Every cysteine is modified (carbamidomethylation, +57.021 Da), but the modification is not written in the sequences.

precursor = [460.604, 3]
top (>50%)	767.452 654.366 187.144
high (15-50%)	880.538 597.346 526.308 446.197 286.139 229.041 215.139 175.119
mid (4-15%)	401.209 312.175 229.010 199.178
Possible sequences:
#1 TLADVLLGATLHR (near certain)
PTMs: none
Formula: C61H106N18O18
Monoisotopic mass: 1378.7932 Da
Intensity explained: 85%
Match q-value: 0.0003
Taxon: Homo sapiens
Termini: one end was not made by the enzyme
Order not shown by the fragments: T1-L2, A3-D4, T10-L11
Explained peaks:
  175.12 y1
  187.14 a2
  215.14 b2
  286.14 int ADV
  312.18 y2
  401.21 b4
  526.31 y4
  597.35 y5
  654.37 y6
  767.45 y7
  880.54 y8

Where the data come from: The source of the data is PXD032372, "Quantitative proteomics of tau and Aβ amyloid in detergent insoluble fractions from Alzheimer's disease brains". The sample is from Homo sapiens. Recorded for this sample: material: frontal cortex; clinical group: Alzheimer's disease. Proteolysis: trypsin. Instrument: Orbitrap Eclipse (fragmentation by HCD).